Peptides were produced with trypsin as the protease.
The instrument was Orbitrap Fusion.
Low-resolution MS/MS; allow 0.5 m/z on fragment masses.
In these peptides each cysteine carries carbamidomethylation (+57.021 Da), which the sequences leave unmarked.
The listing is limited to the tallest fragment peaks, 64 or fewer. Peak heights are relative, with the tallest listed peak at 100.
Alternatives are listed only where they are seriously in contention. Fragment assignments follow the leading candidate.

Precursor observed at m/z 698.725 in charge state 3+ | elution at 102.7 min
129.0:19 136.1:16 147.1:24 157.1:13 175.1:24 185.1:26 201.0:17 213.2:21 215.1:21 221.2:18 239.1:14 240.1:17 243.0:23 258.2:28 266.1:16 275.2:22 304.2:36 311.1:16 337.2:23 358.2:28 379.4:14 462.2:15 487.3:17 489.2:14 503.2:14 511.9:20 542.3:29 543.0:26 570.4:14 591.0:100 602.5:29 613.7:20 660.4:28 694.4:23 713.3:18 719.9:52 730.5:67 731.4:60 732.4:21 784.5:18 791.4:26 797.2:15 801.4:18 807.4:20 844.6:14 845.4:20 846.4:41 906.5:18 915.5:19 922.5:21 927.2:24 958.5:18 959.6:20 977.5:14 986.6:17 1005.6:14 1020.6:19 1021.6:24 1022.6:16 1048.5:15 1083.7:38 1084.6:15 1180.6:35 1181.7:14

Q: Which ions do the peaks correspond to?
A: 147.1 y1 | 185.1 a2 | 213.2 b2 | 258.2 y2-NH3 | 275.2 y2 | 487.3 y4 | 542.3 y10^2 | 591.0 y11^2 | 602.5 y5 | 730.5 b7 | 801.4 b8 | 844.6 y7 | 915.5 y8 | 986.6 y9 | 1083.7 y10 | 1084.6 y10 isotope | 1180.6 y11 | 1181.7 y11 isotope

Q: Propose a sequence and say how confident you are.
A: LVFNQAGALPPAALEDLVQK - firm, 99%

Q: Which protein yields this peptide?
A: Thioredoxin (trx, A0QX15), residues 83 to 102.